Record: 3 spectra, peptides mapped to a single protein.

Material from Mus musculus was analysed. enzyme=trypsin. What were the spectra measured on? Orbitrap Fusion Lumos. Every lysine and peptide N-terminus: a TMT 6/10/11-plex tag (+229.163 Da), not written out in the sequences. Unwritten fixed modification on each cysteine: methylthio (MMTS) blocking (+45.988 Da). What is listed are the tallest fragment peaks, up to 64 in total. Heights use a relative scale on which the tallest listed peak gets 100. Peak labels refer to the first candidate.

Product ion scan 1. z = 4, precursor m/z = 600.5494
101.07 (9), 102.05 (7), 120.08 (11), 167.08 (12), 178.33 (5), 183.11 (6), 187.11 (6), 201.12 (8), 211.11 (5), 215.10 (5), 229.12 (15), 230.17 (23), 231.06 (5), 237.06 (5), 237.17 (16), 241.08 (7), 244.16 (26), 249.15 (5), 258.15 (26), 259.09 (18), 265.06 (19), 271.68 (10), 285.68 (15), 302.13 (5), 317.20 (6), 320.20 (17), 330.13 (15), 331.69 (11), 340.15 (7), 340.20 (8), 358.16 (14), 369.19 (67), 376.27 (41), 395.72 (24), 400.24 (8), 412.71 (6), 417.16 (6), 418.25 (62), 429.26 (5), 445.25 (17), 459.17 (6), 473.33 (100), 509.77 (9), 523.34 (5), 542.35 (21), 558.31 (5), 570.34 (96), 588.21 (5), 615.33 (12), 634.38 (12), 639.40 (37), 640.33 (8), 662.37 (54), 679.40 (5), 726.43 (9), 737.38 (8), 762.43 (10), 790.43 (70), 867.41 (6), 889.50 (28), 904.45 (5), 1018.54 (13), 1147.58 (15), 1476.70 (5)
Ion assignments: 101.07 is imm. Q, 102.05 is imm. E, 120.08 is imm. F, 187.11 is internal VS, 201.12 is internal VE-CO, 211.11 is internal VE-H2O, 215.10 is internal VD, 229.12 is internal VE, 230.17 is tag ion, 231.06 is internal DD, 237.06 is internal PS[Phospho]-CO, 237.17 is y2++, 241.08 is internal EE-H2O, 259.09 is internal EE, 265.06 is internal PS[Phospho], 271.68 is y3-H3PO4++, 302.13 is internal DVS, 317.20 is b1+, 320.20 is y4-H3PO4++, 330.13 is internal VDD, 340.15 is internal VEE-H2O, 358.16 is internal VEE, 369.19 is y4++, 376.27 is y1+, 400.24 is b2-H2O+, 412.71 is y5++, 417.16 is internal DDVS, 418.25 is b2+, 459.17 is internal EVDD, 473.33 is y2+, 542.35 is y3-H3PO4+, 634.38 is a4+, 639.40 is y4-H3PO4+, 640.33 is y3+, 662.37 is b4+, 726.43 is y5-H3PO4+, 737.38 is y4+, 762.43 is a5+, 790.43 is b5+, 889.50 is b6+, 1018.54 is b7+, 1147.58 is b8+, 1476.70 is b11+
Match: STPFQVEEVDDVSPS[Phospho]PK (99%)

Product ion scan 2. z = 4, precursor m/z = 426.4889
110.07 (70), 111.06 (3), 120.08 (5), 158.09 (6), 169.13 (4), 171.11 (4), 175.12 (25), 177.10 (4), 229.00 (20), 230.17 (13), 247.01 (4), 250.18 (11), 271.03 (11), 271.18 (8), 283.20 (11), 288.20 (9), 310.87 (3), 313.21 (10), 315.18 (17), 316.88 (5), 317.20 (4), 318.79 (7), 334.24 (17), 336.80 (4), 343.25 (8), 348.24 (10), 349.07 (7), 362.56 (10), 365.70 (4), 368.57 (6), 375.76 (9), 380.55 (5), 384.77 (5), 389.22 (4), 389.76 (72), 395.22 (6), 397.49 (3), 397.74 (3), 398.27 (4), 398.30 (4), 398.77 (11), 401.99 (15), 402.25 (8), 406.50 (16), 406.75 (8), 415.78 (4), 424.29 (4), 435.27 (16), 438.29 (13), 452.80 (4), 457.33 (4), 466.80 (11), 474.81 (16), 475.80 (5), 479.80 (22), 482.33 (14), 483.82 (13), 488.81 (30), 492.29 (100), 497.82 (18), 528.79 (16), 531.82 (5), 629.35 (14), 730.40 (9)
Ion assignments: 110.07 is imm. H, 120.08 is imm. F, 158.09 is y1-NH3+, 175.12 is y1+, 230.17 is tag ion, 250.18 is b2++, 271.18 is y2-NH3+, 288.20 is y2+, 315.18 is y5++, 343.25 is b1+, 348.24 is b4++, 365.70 is y6++, 389.76 is b5-H3PO4++, 401.99 is precursor-H3PO4++++, 402.25 is precursor-H3PO4++++ isotope, 435.27 is y3+, 438.29 is b6-H3PO4++, 482.33 is b2-NH3+, 488.81 is b7-H3PO4++, 492.29 is y4+, 528.79 is b7-H2O++, 629.35 is y5+, 730.40 is y6+
Match: LRPVT[Phospho]PTHGFLR (99%)

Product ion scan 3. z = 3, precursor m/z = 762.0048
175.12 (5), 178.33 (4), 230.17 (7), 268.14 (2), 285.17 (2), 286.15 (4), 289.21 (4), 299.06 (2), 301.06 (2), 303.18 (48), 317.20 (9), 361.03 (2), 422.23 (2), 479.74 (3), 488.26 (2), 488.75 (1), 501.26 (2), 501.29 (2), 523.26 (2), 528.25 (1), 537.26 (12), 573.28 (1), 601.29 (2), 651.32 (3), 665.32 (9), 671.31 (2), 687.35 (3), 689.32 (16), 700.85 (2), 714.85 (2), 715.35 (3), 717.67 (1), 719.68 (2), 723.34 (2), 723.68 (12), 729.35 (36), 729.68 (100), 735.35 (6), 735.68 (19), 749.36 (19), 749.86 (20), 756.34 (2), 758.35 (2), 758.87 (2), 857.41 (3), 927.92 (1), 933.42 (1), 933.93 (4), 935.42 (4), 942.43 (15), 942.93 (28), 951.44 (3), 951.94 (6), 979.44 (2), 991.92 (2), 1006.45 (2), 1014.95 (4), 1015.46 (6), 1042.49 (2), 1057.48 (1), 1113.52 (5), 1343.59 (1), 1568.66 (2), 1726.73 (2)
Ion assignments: 175.12 is y1+, 230.17 is tag ion, 285.17 is y2-H2O+, 286.15 is y2-NH3+, 289.21 is a1+, 303.18 is y2+, 317.20 is b1+, 422.23 is b6++, 479.74 is b7++, 501.29 is b3+, 528.25 is b8-H2O++, 537.26 is b8++, 601.29 is b10++, 665.32 is b11++, 671.31 is y6-H2O+, 687.35 is b5+, 689.32 is y6+, 714.85 is b12++, 715.35 is b12++ isotope, 729.35 is precursor-H3PO4+++, 749.36 is b13-H3PO4++, 749.86 is b13-H3PO4++ isotope, 756.34 is precursor-NH3+++, 758.35 is y7-H3PO4+, 857.41 is y8-H3PO4+, 935.42 is y18-H3PO4++, 942.43 is b17-H3PO4++, 942.93 is b17-H3PO4++ isotope, 1006.45 is b18-H3PO4++, 1042.49 is y10-H3PO4+, 1113.52 is y11-H3PO4+, 1343.59 is y13-H3PO4+
Match: SPSGERDDAGQVS[Phospho]PSSDQR (99%)

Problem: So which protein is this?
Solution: Synemin (Synm, Q70IV5).